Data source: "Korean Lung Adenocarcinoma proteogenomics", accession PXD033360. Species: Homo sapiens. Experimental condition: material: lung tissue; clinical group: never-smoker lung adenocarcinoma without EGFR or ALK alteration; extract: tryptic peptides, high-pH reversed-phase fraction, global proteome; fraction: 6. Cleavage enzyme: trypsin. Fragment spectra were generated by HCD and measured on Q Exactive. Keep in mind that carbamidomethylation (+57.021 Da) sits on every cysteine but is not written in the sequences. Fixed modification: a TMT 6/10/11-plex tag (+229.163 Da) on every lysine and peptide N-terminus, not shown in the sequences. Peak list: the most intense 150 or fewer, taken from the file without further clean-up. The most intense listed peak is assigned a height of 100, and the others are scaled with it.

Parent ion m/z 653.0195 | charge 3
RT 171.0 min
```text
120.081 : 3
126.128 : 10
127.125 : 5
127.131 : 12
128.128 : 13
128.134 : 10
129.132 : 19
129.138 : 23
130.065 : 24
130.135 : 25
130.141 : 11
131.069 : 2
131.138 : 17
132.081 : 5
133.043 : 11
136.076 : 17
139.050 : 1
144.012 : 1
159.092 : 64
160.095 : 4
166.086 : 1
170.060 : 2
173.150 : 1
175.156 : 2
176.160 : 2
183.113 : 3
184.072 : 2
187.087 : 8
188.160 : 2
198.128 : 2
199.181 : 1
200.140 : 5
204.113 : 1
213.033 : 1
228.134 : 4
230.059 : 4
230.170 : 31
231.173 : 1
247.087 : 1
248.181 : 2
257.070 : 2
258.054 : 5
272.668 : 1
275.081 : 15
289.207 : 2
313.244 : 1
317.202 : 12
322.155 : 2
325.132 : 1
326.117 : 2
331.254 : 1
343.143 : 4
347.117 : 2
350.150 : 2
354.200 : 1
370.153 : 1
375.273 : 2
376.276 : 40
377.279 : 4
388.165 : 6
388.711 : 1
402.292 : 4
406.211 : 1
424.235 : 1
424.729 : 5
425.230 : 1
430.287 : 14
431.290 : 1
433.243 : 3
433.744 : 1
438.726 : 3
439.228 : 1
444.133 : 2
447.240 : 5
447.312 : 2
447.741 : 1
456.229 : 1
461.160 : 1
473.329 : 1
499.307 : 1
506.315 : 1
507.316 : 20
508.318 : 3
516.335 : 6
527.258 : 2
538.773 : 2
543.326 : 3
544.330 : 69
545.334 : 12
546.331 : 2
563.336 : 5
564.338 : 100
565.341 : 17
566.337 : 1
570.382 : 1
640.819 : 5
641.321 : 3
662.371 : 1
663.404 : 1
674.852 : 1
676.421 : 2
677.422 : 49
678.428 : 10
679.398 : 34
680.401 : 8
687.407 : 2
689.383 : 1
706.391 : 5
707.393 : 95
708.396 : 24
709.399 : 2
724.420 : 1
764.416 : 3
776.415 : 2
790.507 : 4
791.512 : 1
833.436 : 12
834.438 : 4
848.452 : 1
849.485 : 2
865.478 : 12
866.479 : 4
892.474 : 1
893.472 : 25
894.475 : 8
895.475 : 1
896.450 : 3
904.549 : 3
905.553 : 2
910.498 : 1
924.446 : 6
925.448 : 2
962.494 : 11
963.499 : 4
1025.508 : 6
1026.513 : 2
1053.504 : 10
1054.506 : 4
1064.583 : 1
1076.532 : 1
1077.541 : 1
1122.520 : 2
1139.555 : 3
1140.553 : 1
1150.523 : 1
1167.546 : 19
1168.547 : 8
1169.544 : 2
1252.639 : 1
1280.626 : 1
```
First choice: SLNYWCNLLGMK (confidence 99%)
Calculated mass: 1956.0367 Da
Error: -0.0 ppm
Explained intensity: 82%
Source protein: Glyoxalase domain-containing protein 4 (GLOD4, Q9HC38)
Protein's organism: Homo sapiens
Order not fixed by the main ion series: none
Ions assigned: y1 (376.276), y2 (507.316), y3 (564.338), y4 (677.422), y5 (790.507), y6 (904.549), y7 (1064.583), b1 (317.202), b2 (430.287), b3 (544.330), b4 (707.393), b5 (893.472), b6 (1053.504), b7 (1167.546), b8 (1280.626), y3-H2O (546.331), b4-H2O (689.383), b7-NH3 (1150.523), a1 (289.207), a2 (402.292), a3 (516.335), a4 (679.398), a5 (865.478), a6 (1025.508), a7 (1139.555), a8 (1252.639), internal-LN-CO (200.140), internal-LN (228.134), internal-CN-CO (247.087), internal-CN (275.081), internal-YW-CO (322.155), internal-WC (347.117), internal-YW (350.150), internal-CNL (388.165), internal-WCN (461.160), Imm-C(cam) (133.043), Imm-Y (136.076), Imm-W (159.092), cleaved tag (230.170), tag reporter (126.128), tag reporter (127.125), tag reporter (127.131), tag reporter (128.128), tag reporter (128.134), tag reporter (129.132), tag reporter (129.138), tag reporter (130.135), tag reporter (130.141), tag reporter (131.138), Imm-W 13C (160.095), cleaved tag 13C (231.173), y1 13C (377.279), b2 13C (431.290), y2 13C (508.318), b3 13C (545.334), y3 13C (565.341), y4 13C (678.428), a4 13C (680.401), b4 13C (708.396), b4 13C2 (709.399), y5 13C (791.512), a5 13C (866.479), b5 13C (894.475), b5 13C2 (895.475), y6 13C (905.553), a6 13C (1026.513), b6 13C (1054.506), a7 13C (1140.553), b7 13C (1168.547), b7 13C2 (1169.544)